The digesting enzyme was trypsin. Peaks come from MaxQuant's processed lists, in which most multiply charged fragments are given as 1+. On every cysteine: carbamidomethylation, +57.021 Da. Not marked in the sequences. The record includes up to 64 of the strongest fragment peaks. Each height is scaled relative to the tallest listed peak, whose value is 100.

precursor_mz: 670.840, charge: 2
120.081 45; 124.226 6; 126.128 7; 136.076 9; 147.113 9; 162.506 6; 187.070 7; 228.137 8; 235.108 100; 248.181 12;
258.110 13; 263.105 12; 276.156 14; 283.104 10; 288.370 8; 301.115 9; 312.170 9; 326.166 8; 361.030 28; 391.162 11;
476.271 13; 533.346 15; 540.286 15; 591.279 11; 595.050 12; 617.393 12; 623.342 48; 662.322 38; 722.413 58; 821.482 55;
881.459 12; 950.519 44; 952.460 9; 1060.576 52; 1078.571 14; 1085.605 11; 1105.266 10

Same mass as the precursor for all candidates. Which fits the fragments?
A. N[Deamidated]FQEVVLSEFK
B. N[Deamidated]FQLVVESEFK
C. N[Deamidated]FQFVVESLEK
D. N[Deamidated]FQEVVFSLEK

D

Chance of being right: 0.95
Peaks accounted for: {"235.11": "a2", "722.41": "y6", "821.48": "y7", "1060.58": "y9-H2O", "623.34": "y5", "120.08": "imm F", "950.52": "y8", "662.32": "parent-NH3^2", "1078.57": "y9", "276.16": "y2", "258.11": "int(QE)", "476.27": "y4", "263.11": "b2", "391.16": "b3", "312.17": "y5^2", "147.11": "y1", "952.46": "b8"}